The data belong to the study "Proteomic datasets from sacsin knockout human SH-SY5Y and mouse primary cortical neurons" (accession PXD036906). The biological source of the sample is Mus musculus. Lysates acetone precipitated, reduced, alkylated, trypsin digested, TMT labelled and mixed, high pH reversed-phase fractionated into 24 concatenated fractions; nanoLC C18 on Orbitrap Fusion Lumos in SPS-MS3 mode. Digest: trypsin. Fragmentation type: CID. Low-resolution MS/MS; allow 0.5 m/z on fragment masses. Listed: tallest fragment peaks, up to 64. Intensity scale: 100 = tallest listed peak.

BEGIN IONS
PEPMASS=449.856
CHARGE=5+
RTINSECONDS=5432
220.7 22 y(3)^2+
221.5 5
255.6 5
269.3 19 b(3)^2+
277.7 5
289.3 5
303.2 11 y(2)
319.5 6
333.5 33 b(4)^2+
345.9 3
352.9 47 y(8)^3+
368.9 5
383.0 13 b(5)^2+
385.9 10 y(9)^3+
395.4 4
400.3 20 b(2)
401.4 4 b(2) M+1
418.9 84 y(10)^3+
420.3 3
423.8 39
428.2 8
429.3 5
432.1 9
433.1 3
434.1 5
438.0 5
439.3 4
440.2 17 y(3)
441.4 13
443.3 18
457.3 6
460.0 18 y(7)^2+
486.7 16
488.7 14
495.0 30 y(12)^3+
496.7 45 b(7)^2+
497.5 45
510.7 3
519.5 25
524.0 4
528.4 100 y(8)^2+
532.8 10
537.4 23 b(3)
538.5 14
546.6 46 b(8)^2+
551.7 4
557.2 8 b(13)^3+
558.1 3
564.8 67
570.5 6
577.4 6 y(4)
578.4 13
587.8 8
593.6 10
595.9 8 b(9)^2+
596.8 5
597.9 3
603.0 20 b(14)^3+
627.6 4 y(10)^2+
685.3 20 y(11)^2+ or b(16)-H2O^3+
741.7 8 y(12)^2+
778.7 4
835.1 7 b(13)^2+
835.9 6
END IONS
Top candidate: (tmt)-AVHQVLDVVHEVLHHQR
Match probability: 0.99
Modifications: a TMT 6/10/11-plex tag on the N-terminus | Molecular formula: C97[13C]4H162N31[15N]O26 | Calculated monoisotopic mass: 2244.2443 Da | Matched intensity: 60% | Bonds covered: 11 of 16 | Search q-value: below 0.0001 | Source protein: Kalirin (Kalrn, A2CG49) | Residues: 485-501